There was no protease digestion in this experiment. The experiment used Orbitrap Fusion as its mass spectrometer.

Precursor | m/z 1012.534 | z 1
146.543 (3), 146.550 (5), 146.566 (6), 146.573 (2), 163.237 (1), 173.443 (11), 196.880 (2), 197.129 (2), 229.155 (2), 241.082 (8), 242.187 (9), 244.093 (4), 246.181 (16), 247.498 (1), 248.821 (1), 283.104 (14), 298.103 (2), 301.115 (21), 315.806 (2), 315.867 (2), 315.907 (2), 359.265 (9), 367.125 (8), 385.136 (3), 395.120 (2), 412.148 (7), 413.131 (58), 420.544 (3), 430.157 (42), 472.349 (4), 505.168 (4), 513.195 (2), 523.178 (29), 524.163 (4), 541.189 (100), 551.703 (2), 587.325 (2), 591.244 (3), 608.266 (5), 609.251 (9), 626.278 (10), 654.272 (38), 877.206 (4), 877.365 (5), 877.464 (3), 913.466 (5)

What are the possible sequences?
(pyro)-QEGDQILKV, 0.99

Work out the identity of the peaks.
b5+ at 541.189, b4+ at 413.131, EGDQ internal at 430.157, b6+ at 654.272, b5-H2O+ at 523.178, GDQ internal at 301.115, y2+ at 246.181, a6+ at 626.278, y3+ at 359.265, LK internal at 242.187, b2+ at 241.082, b5-NH3+ at 524.163, y4+ at 472.349, DQ internal at 244.093, a4+ at 385.136, a5+ at 513.195, b3+ at 298.103, b4-H2O+ at 395.120

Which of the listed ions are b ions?
b2, b3, b4, b5 and b6.